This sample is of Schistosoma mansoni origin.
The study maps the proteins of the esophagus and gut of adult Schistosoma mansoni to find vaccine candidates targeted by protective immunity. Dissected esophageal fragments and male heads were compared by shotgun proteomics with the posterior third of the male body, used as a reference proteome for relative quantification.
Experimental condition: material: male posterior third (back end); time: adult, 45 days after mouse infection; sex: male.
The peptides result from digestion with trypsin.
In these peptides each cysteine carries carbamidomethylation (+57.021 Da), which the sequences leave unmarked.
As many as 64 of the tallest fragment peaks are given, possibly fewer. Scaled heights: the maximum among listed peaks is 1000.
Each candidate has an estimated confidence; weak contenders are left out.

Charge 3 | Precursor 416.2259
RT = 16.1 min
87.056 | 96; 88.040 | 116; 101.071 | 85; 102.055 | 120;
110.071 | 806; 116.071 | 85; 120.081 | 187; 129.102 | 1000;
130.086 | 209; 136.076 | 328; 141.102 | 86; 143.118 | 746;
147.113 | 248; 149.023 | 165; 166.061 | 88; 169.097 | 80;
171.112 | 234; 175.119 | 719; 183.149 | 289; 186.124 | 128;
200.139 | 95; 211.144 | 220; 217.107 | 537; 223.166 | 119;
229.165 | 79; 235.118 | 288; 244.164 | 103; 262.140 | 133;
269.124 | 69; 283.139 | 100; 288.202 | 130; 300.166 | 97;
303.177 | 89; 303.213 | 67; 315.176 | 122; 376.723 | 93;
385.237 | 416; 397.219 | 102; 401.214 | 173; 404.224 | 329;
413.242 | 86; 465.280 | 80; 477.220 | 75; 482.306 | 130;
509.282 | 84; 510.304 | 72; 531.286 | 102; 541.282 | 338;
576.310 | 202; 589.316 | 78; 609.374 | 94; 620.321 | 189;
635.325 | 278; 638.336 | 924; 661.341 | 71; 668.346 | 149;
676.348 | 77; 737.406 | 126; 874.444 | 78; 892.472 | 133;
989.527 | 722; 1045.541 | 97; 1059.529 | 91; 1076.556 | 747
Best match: GLSPTRPHPER
Reliability: high
Other possibilities: none in contention
Modified residues: none; Chemical formula: C53H87N19O16; Theoretical neutral mass: 1245.6578 Da; Share of listed intensity explained: 34%; Backbone bonds with an ion: 6 of 10; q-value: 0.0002; Source protein: non-specific serine/threonine protein kinase (A0A3G6V9T0); Position in protein: 410-420; Protein's organism: Schistosoma mansoni; Neutral mass: 1245.656 Da
Ions assigned:
175.119 → y1
401.214 → y3
635.325 → y5
892.472 → y7
989.527 → y8
1076.556 → y9
171.112 → b2
1059.529 → y9-17
143.118 → a2
589.316 → internal-PTRPH
102.055 → imm E
110.071 → imm H
Probably mixed in: KGNPIVPHTAGR/3 at m/z 416.24, with b2 186.124, b3 300.166, y3 303.177, b4 397.219, y4 404.224, b5 510.304, y5 541.282, b6 609.374, y6 638.336, y7 737.406